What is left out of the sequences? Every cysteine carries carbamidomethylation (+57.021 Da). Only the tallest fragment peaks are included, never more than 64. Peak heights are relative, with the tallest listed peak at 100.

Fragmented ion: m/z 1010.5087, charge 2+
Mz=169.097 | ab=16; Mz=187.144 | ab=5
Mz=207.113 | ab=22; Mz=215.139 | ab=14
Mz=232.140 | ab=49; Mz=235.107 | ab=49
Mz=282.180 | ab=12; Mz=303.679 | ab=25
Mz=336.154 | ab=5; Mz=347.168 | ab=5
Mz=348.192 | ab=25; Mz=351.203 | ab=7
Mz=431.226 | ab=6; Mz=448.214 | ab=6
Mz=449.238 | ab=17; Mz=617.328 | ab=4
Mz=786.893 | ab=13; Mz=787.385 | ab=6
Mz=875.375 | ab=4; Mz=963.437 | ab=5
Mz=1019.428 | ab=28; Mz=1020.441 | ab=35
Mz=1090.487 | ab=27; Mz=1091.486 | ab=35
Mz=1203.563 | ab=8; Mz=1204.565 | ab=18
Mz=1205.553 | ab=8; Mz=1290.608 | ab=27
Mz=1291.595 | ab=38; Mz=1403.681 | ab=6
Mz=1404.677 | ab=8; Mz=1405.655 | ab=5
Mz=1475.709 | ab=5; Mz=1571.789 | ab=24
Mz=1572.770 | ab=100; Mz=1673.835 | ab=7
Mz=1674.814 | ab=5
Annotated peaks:
232.14  y2 +GR
347.17  y3 +D
448.21  y4 +T
875.38  y7 +YTY
1019.43  y9 +GS
1090.49  y10 +A
1203.56  y11 +L
1290.61  y12 +S
1403.68  y13 +L
1571.79  y15 +PA
235.11  b2 +YA
348.19  b3 +L
449.24  b4 +T
617.33  b6 +PA
1572.77  b15
1673.84  b16 +T
431.23  b4-H2O
207.11  a2
169.10  internal PA
187.14  internal LT-CO
215.14  internal LT
282.18  internal PAL
1091.49  y10 iso1
1404.68  y13 iso1
Matches:
#1 YALTPALSLAGSYTYTDGR - 99%
Modifications: none; Formula: C91H138N22O30; Calculated monoisotopic mass: 2018.9949 Da; Error: +3.9 ppm; Share of listed intensity explained: 74%; Measured neutral mass: 2019.003 Da; Order not shown by the fragments: Y1-A2, P5-A6, G11-S12, Y13-Y15, G18-R19

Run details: Sampled organism(s): Burkholderia sp. H5.7(2011). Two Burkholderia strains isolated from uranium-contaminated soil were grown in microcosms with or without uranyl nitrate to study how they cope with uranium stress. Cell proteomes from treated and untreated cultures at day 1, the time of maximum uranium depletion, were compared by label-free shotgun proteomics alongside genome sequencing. Conditions of this sample: strain: SRS-46; genome: SAMN08567954; material: cells; treatment: untreated (no uranium); dose: 0 µM uranium; time: 1 day; medium: 4 M medium with 0.04% yeast extract. The protease here was trypsin. Measurements were performed with Q Exactive as the instrument.